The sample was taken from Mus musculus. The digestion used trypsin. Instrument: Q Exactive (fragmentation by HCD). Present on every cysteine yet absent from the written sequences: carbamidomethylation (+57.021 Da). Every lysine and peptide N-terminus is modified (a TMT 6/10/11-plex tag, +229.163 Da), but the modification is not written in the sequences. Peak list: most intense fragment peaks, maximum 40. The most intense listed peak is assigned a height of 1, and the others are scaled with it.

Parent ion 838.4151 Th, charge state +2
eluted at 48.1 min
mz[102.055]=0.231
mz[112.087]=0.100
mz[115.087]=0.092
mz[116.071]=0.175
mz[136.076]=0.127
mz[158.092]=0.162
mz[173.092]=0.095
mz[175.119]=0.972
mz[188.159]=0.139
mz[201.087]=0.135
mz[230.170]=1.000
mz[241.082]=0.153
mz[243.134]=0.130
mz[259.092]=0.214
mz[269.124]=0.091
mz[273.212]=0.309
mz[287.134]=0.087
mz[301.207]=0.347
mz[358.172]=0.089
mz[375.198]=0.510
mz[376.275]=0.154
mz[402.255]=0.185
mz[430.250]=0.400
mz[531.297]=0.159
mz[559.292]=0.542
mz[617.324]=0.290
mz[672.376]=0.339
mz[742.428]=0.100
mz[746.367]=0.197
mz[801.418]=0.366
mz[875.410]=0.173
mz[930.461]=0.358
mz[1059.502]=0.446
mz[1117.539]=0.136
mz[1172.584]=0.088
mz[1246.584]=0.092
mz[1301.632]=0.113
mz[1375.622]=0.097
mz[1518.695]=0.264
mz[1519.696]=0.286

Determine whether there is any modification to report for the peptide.
No.

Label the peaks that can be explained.
102.055 E immonium
112.087 R-NH3 immonium
158.092 y1-NH3
173.092 int EA-CO
175.119 y1
201.087 int EA
230.170 tag ion
241.082 int EE-H2O
243.134 int EL
259.092 int EE
273.212 a1
287.134 y2-NH3
301.207 b1
358.172 y3-NH3
375.198 y3
402.255 a2
430.250 b2
531.297 a3
559.292 b3
617.324 y5
672.376 b4
746.367 y6
801.418 b5
875.410 y7
930.461 b6
1059.502 b7
1117.539 y9
1172.584 b8
1246.584 y10
1301.632 b9
1375.622 y11

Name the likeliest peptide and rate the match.
AEELEEELEAER 0.99

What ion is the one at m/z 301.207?
The ion b1 accounts for m/z 301.207: the first residue (A), charge 1+.

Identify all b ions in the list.
b1, b2, b3, b4, b5, b6, b7, b8 and b9.